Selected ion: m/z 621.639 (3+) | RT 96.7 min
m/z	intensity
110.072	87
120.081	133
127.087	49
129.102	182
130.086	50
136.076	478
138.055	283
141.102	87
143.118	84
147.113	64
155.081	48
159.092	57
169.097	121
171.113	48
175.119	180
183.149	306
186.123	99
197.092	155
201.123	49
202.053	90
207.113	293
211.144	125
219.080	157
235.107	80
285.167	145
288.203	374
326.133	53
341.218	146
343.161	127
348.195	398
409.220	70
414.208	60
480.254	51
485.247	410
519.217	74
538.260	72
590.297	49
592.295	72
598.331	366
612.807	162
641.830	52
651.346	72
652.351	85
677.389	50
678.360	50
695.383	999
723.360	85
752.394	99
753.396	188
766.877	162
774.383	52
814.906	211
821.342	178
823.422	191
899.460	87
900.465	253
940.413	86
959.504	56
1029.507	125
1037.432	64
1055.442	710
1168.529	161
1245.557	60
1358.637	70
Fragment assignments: 120.081 is Imm-F; 136.076 is Imm-Y; 175.119 is y1; 183.149 is internal LP-CO; 207.113 is a2; 211.144 is internal LP; 235.107 is b2; 285.167 is y2-H2O; 348.195 is y6++; 414.208 is y3; 485.247 is y4; 519.217 is b9-H2O++; 598.331 is y5; 678.360 is y6-NH3; 695.383 is y6; 814.906 is y14++; 940.413 is b8; 1037.432 is b9-H2O; 1055.442 is b9; 1168.529 is b10
Possible identities: {"AYTGREFDDLPLAE[Dehydrated]QR": "moderate"}

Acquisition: The sample was prepared from Mus musculus. Sample conditions: genotype: wild type; material: skeletal muscle; extract: integral membrane fraction (carbonate-extracted); time: adult. Proteins were digested with trypsin.